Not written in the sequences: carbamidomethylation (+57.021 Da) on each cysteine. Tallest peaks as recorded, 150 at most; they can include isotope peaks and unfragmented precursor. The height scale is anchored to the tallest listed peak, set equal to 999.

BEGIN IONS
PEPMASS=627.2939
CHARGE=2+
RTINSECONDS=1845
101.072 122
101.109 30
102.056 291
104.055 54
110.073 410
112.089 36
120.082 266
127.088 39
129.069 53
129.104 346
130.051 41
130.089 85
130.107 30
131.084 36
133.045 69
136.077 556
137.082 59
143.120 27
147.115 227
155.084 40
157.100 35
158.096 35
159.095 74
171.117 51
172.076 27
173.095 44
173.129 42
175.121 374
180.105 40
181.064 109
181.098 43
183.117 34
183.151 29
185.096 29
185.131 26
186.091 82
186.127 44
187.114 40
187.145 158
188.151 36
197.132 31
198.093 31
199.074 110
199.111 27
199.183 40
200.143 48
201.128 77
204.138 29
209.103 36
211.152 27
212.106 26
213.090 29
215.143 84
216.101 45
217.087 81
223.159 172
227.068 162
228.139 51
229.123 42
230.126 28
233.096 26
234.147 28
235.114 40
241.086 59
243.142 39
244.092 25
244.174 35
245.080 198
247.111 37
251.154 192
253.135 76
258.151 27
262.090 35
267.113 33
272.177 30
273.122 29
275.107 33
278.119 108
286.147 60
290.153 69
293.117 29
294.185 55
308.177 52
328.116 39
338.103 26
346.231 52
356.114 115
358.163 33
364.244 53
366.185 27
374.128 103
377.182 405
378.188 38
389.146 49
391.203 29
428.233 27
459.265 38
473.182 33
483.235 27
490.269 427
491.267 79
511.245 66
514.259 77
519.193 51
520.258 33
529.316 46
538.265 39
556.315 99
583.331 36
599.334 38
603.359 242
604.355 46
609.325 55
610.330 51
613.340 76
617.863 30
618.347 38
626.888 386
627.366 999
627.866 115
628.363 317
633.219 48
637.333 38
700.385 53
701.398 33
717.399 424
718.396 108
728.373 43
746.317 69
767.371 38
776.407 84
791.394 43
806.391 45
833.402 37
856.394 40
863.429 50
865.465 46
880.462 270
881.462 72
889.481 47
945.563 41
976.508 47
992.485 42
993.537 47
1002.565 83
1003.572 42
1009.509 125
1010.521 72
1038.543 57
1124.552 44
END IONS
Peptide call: EDEYNLLSDR
Confidence: 99%
PTMs: none
Chemical formula: C52H80N14O22
Theoretical neutral mass: 1252.5572 Da
Error: +12.8 ppm
Matched intensity: 33%
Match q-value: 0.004
From protein: Protein Niban 1 (NIBAN1, Q9BZQ8)
Organism: Homo sapiens
Peptide ends: one end was not made by the enzyme
Explained peaks:
102.06 a1
112.09 imm(R-17)
136.08 imm(Y)
137.08 imm(Y) isotope
158.10 y1-17
175.12 y1
217.09 a2
227.07 b2-18
245.08 b2
273.12 y2-17
290.15 y2
356.11 b3-18
374.13 b3
377.18 y3
378.19 y3 isotope
391.20 internal YNL
490.27 y4
603.36 y5
633.22 b5-18
717.40 y6
718.40 y6 isotope
880.46 y7
881.46 y7 isotope
992.49 y8-17
1009.51 y8
1010.52 y8 isotope

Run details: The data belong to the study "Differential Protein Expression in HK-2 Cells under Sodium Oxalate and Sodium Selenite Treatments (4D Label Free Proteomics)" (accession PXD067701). The sample is from Homo sapiens. Recorded for this sample: strain: HK-2; material: cells. For digestion, trypsin was used. Spectra were acquired by HCD fragmentation; the instrument was Q Exactive.